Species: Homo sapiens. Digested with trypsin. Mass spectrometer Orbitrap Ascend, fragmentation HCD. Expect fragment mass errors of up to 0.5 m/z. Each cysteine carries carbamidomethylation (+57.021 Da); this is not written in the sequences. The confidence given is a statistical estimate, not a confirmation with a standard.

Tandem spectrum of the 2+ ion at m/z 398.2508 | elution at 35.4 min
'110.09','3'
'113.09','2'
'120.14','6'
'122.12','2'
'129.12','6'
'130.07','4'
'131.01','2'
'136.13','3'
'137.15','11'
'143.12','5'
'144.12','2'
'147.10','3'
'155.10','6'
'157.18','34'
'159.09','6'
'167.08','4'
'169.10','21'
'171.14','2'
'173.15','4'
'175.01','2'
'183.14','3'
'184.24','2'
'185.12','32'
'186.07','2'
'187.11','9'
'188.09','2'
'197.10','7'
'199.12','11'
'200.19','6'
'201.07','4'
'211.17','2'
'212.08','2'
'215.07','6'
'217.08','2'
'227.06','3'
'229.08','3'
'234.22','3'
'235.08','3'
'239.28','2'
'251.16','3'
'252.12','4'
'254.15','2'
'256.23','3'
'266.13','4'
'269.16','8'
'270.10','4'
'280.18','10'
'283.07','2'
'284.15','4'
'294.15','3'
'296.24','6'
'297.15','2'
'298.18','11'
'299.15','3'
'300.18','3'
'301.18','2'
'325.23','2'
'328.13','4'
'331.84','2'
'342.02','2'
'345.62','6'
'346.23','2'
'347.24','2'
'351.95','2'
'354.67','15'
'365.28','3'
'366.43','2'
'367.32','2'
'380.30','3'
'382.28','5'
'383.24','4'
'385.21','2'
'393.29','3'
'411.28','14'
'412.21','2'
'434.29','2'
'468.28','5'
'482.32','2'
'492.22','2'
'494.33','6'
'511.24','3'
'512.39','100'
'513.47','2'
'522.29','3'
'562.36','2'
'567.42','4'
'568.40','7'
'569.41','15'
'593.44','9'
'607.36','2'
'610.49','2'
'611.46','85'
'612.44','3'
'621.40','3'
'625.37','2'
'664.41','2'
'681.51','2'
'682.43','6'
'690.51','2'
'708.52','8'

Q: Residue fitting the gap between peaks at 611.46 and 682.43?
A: Delta = 70.97; match: alanine (A) (residue mass 71.04).

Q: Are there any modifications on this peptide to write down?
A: Yes, it has a heavy SILAC label on R7.

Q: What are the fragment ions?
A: 512.39 (y4+), 611.46 (y5+ +V), 682.43 (y6+ +A), 365.28 (y3-H2O+), 157.18 (a2+), 256.23 (a3+), 185.12 (y1+ or b2+), 593.44 (b6-H2O+ or y5-H2O+), 513.47 (y4+ M+1), 612.44 (y5+ M+1)

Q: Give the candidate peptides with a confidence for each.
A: IAVEVVR(+10)
Est. probability: 99%